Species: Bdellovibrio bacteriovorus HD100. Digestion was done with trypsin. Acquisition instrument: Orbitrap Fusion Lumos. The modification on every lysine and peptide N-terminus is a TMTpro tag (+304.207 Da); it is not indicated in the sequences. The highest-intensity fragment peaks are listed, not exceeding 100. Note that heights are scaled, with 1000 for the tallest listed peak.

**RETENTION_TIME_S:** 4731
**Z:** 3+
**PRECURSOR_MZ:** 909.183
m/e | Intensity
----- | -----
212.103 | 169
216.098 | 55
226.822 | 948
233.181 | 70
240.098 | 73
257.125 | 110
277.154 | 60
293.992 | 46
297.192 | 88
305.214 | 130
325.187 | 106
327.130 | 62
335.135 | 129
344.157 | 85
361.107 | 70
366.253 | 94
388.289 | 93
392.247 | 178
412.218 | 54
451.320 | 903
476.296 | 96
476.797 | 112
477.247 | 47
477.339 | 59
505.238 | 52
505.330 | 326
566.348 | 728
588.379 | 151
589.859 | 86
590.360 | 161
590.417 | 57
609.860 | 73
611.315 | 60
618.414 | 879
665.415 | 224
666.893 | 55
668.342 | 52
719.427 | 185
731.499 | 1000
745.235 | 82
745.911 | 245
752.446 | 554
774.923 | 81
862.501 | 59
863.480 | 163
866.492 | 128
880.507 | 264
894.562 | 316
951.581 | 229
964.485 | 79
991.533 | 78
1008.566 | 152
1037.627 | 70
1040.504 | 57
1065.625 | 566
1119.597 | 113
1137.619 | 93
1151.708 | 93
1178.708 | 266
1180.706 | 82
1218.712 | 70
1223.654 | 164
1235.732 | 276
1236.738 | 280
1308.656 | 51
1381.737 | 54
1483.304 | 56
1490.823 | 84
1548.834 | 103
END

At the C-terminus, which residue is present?
Residue: lysine (K).

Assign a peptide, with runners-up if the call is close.
SIIIYGNIGPGLSQQQSVDK [very high]

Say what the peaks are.
b4 at 731.499, y1 at 451.320, b3 at 618.414, y2 at 566.348, b7 at 1065.625, y4 at 752.446, b2 at 505.330, b5 at 894.562, b9+i at 1236.738, b9 at 1235.732, b8 at 1178.708, y5 at 880.507, y11(2+) at 745.911, b6 at 951.581, y3 at 665.415, b1 at 392.247, internal GPG at 212.103, y8 at 1223.654, y5-NH3 at 863.480, y6 at 1008.566, cleaved tag at 305.214, internal YGN at 335.135, y7-NH3 at 1119.597, internal QQ at 257.125, internal IGPG at 325.187, internal SQQ at 344.157, y11 at 1490.823, y6-NH3 at 991.533, b9-NH3 at 1218.712, a7 at 1037.627, internal IY at 277.154, internal PGLSQQ at 611.315, a2 at 477.339, y5-H2O at 862.501, a3 at 590.417, internal SQ at 216.098